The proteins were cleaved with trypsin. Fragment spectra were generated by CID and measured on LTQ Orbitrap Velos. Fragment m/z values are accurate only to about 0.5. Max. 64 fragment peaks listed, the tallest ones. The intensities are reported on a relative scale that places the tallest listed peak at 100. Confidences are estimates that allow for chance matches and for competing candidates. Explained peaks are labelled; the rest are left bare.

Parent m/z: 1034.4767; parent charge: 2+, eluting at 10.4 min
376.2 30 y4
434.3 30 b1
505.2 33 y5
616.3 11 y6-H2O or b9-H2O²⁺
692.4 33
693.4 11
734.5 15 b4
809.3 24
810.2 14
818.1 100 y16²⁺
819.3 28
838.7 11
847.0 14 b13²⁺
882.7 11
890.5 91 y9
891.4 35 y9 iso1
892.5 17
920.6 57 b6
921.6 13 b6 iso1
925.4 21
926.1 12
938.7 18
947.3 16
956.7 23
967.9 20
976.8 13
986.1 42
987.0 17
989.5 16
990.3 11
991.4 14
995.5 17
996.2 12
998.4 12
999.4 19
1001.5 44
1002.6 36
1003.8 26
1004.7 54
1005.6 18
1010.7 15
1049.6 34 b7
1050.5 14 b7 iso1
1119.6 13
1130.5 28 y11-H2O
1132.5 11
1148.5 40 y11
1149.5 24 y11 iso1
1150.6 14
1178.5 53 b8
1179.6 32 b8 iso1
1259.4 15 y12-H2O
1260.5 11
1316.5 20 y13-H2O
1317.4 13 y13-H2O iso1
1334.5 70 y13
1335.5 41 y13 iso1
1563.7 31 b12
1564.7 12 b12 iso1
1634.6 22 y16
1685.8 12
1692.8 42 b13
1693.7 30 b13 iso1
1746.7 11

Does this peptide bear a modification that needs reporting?
Yes. Modification entry: an iTRAQ 8-plex tag on the N-terminus.

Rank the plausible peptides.
[+304.2054]-EGSRGEEEAGQEEGGSR - very high